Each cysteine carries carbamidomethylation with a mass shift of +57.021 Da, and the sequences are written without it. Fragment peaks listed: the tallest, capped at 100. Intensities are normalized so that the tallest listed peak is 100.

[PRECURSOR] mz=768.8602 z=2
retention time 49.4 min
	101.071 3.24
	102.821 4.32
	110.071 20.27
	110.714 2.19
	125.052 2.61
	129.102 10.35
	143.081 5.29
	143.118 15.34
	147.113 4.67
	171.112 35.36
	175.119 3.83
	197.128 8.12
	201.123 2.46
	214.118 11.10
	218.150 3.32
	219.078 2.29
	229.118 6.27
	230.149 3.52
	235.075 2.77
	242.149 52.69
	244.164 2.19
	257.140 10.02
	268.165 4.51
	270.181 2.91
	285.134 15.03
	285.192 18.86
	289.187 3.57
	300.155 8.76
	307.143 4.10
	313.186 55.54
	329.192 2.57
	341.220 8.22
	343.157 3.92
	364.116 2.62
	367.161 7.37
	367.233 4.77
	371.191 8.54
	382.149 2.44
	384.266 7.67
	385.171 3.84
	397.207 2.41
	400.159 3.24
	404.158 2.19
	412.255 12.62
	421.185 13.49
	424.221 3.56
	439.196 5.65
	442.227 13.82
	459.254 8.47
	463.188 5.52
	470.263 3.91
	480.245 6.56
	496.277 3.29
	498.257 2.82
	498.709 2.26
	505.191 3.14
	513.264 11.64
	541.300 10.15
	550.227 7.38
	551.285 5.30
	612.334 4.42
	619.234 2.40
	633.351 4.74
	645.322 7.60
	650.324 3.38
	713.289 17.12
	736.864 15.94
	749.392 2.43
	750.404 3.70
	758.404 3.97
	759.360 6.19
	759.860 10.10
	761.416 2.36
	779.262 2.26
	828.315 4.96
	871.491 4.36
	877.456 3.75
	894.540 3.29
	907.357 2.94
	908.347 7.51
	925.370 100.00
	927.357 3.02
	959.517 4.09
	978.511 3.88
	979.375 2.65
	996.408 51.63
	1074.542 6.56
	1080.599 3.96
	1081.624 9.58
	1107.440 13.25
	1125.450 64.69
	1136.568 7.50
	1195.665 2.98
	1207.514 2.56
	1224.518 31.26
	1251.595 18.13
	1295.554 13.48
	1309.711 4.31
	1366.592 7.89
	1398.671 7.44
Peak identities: [(147.113, "y1"), (307.143, "y2"), (421.185, "y3"), (550.227, "y4"), (713.289, "y5"), (828.315, "y6"), (925.370, "y7"), (463.188, "y7++"), (996.408, "y8"), (498.709, "y8++"), (1125.450, "y9"), (1224.518, "y10"), (1295.554, "y11"), (1366.592, "y12"), (171.112, "b2"), (242.149, "b3"), (313.186, "b4"), (412.255, "b5"), (541.300, "b6"), (612.334, "b7"), (129.102, "y1-H2O"), (404.158, "y3-NH3"), (907.357, "y7-H2O"), (908.347, "y7-NH3"), (979.375, "y8-NH3"), (1107.440, "y9-H2O"), (143.118, "a2"), (285.192, "a4"), (143.081, "internal AA"), (201.123, "internal VE-CO"), (214.118, "internal AAA"), (229.118, "internal VE"), (300.155, "internal AVE"), (371.191, "internal AAVE"), (397.207, "internal VEAP"), (505.191, "internal PDYE"), (619.234, "internal PDYEN"), (779.262, "internal PDYENC")]
Sequences that fit: {"VAAAVEAPDYENCK": "probable"}
Formula: C65H101N17O24S; Explained intensity: 64%; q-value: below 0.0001; Source protein: Protein translocase subunit SecA (secA, A0A6N2WLR3); Position in protein: 838-851; Taxon: Bacteroides intestinalis; Precursor neutral mass: 1535.706 Da
Probably mixed in: HFDGTTGAVYASPGR [z=2] - y1 175.119, b2 285.134, y3 329.192, b3 400.159, y6 650.324, y7 749.392, y9 877.456, y12 1136.568, y13 1251.595

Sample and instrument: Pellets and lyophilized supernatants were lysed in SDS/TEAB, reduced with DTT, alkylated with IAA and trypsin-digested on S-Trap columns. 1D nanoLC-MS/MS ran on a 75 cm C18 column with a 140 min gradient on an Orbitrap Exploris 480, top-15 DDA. Proteins were proteolysed with trypsin. Run on Orbitrap Exploris 480, fragmented with HCD.